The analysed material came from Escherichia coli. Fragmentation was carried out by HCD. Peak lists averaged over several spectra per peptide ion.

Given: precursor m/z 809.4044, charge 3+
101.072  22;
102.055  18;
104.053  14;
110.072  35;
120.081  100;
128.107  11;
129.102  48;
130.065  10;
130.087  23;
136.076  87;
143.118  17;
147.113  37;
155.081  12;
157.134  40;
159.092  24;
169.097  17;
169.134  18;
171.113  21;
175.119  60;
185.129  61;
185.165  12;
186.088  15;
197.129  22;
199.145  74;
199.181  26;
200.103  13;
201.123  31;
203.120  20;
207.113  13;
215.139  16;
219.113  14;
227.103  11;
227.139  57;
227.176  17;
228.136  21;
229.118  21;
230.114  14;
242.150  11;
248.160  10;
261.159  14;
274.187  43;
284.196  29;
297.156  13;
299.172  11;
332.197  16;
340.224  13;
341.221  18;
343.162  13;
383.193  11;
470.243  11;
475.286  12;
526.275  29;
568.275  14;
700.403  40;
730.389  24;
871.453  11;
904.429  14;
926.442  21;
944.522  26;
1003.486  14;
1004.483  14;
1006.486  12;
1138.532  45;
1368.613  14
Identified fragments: 175.12 y1 +R | 274.19 y2 +V | 526.28 y4 +HD | 926.44 y7 +WVD | 1138.53 y9 +PD | 1368.61 y11 +TE | 185.13 b2 +AI | 284.20 b3 +V | 157.13 a2 | 332.20 int(AFL) | 102.06 immonium E | 110.07 immonium H | 120.08 immonium F | 159.09 immonium W
Proposed sequence: AIVAFLLSGN(+0.98)ATEPDWVDHDVR
Certainty: fairly high, 90%
Monoisotopic mass: 2425.1914 Da
Matched intensity: 34%
Bonds covered: 8 of 21
Order not fixed by the main ion series: A1-I2, A4-A11, T12-E13, P14-D15, W16-D18, H19-D20